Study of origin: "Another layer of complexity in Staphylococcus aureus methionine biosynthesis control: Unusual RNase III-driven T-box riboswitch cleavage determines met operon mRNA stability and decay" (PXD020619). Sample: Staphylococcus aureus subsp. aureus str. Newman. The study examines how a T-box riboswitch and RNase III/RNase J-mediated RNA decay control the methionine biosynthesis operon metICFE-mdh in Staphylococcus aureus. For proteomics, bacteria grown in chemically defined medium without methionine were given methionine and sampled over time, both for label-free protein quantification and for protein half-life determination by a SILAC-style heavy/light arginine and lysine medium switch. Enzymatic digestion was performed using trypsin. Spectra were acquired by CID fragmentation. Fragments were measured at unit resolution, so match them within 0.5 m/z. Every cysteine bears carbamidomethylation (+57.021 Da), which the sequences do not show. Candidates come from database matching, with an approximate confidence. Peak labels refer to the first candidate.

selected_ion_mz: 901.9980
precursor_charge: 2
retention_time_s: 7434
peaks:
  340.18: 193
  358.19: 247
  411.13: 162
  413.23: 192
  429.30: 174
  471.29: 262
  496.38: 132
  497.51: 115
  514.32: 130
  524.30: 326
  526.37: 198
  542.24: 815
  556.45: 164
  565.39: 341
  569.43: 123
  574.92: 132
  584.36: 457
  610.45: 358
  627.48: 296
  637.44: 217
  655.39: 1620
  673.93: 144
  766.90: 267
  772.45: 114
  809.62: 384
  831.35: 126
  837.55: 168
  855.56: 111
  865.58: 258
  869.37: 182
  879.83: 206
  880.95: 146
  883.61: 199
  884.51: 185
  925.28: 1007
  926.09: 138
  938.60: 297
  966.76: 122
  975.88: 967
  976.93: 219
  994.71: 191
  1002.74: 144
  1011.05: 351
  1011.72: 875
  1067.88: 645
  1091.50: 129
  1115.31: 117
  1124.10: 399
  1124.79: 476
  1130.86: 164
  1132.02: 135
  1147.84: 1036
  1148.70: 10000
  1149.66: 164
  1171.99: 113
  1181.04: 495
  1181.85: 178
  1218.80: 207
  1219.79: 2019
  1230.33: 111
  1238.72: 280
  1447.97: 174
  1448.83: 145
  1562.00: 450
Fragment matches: y5+ = 565.39, y7+ = 809.62, y8+ = 938.60, y10+ = 1148.70, y11+ = 1219.79, y11++ = 610.45, b4+ = 471.29, b5+ = 584.36, b6+ = 655.39, b8+ = 865.58, b11+ = 1238.72, b14+ = 1562.00, b6-H2O+ = 637.44, a6+ = 627.48, y10+ iso1 = 1149.66
Potential peptides:
* ILEDLAPLEDEPIISK[Label:13C(6)15N(2)] 99%
Modifications: a heavy SILAC label on K16; Elemental formula: C75[13C]6H135N15[15N]2O28; Calculated monoisotopic mass: 1801.9804 Da; Precursor error: +0.6 ppm; Bonds covered: 7 of 15; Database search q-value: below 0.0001; From protein: Isochorismatase family protein (NWMN_2544, A0A0H3KAV1); Species: Staphylococcus aureus; Precursor neutral mass: 1801.981 Da; Stretches of unproven order: I1-D4, P7-L8, D10-E11, P12-I14, S15-K16